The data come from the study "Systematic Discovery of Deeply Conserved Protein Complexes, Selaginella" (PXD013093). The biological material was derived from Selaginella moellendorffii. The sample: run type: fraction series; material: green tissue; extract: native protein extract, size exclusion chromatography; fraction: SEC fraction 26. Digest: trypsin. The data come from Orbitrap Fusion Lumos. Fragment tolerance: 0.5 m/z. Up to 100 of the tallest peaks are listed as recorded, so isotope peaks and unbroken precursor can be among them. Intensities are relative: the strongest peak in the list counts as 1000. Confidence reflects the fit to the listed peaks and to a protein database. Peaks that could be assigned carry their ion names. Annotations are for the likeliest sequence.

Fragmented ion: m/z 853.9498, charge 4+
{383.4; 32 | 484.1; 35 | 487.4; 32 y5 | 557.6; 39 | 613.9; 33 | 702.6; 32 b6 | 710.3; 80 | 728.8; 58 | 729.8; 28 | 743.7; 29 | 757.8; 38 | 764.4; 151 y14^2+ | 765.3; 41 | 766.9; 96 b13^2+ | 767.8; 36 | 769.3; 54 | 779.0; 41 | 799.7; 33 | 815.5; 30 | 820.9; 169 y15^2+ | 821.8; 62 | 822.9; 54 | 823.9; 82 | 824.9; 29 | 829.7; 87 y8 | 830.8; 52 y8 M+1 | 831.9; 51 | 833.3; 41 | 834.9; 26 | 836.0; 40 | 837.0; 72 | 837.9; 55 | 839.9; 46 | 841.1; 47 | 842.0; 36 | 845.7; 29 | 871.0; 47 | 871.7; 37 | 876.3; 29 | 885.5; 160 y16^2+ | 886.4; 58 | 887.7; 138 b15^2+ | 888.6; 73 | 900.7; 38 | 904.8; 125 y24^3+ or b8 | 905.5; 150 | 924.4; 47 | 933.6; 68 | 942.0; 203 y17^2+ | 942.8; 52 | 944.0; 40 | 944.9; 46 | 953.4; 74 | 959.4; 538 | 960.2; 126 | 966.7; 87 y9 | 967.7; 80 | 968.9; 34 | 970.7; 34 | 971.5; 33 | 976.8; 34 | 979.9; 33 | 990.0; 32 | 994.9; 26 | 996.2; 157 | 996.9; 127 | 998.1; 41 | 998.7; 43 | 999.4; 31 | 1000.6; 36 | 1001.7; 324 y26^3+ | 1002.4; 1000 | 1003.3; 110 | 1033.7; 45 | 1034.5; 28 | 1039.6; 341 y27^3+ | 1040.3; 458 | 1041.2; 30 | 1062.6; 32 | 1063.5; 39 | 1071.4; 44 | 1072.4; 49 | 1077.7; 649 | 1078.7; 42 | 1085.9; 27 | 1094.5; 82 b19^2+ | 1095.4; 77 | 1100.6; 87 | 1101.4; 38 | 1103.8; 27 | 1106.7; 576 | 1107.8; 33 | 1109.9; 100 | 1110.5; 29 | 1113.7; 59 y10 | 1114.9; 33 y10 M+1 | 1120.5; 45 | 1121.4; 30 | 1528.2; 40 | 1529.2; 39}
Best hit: PSLIQYTTNRDELLEIANDLFHNVEAGVLK
Estimated confidence: secure
Modified residues: none | Formula: C152H242N40O49 | Share of listed intensity explained: 23% | Bonds covered: 12 of 29 | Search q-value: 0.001 | Neutral mass: 3411.770 Da | Stretches of unproven order: P1-L3, Q5-Y6, T7-L13, A17-D19, N23-E25, A26-K30